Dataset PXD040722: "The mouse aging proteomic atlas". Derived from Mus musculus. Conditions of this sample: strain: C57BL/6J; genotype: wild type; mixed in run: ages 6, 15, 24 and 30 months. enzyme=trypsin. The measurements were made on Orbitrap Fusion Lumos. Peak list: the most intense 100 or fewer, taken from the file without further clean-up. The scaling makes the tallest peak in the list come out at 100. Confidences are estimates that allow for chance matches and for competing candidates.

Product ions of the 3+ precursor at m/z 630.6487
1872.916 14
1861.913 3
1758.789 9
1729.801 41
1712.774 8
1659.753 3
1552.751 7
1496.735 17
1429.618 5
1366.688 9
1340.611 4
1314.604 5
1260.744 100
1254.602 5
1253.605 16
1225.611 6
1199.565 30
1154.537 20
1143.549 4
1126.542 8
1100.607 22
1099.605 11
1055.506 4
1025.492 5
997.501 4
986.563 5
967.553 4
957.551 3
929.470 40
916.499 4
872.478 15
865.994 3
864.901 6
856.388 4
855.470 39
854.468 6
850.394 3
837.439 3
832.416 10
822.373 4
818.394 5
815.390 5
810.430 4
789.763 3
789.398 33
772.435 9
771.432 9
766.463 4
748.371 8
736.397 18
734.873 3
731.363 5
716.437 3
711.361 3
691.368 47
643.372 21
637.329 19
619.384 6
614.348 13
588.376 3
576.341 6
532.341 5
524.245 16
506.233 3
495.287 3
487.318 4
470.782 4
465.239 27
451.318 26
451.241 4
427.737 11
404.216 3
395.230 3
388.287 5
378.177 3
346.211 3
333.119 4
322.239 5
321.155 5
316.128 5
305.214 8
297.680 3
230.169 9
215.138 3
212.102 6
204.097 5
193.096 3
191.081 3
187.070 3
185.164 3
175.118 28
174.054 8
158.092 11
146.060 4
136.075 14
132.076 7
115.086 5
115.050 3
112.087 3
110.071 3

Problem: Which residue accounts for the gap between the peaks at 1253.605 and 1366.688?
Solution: Difference 113.083, in line with leucine or isoleucine (L/I) (residue mass 113.084).

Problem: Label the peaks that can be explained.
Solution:
- y1, 175.12
- y4, 524.25
- y5, 637.33
- y6, 736.40
- y8, 1055.51
- y10, 1199.57
- y11, 1314.60
- y12, 1429.62
- b2, 576.34
- b3, 691.37
- b6, 1025.49
- b7, 1154.54
- b8, 1253.61
- b9, 1366.69
- b10^2, 748.37
- b11, 1552.75
- y1-17, 158.09
- y2-17, 321.16
- y3-17, 378.18
- y4-18, 506.23
- b4-17, 731.36
- b5-17, 818.39
- a6, 997.50
- a7, 1126.54
- a8, 1225.61
- immonium R-17, 112.09
- immonium Y, 136.08
- whole tag, 305.21
- b8 13C, 1254.60

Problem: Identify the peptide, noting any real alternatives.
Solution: [+304.2071]-RDDGSW[+3.9949]EVIEGYR
Assignment confidence: 90%
Also possible: none